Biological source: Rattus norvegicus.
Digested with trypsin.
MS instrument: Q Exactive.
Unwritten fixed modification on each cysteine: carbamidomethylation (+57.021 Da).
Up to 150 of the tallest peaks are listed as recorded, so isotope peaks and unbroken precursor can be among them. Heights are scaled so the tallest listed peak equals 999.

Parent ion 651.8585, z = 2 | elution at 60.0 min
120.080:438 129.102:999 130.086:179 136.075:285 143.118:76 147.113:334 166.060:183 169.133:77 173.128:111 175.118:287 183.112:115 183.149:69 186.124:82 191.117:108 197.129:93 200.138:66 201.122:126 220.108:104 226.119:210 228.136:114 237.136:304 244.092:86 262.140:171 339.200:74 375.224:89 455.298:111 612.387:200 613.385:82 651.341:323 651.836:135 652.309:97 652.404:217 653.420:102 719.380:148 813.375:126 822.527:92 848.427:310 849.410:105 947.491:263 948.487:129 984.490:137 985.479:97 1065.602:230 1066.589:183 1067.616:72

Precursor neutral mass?
1301.702 Da, i.e. (m/z − 1.00728) × 2.

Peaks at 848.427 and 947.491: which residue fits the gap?
Gap: 99.064 | Match: valine (V) | Residue mass: 99.068

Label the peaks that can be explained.
mz,ion
147.113,y1
262.140,y2
375.224,y3
719.380,y6
848.427,y7
947.491,y8
228.136,b2
455.298,b4
129.102,y1-H2O
130.086,y1-NH3
339.200,b3-NH3
200.138,a2
948.487,y8 isotope

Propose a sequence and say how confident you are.
#1 LNKVEACLLDK	very high

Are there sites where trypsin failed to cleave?
Count: 1. Location: after K3.

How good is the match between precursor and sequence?
Compared with the calculated m/z (651.8579), the error amounts to +0.9 ppm.

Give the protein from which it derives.
Gamma-interferon-inducible lysosomal thiol reductase (Ifi30, Q499T2), residues 123 to 133.

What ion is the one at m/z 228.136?
The peak at m/z 228.136 comes from b2, that is, the first 2 residues (LN), charge 1+.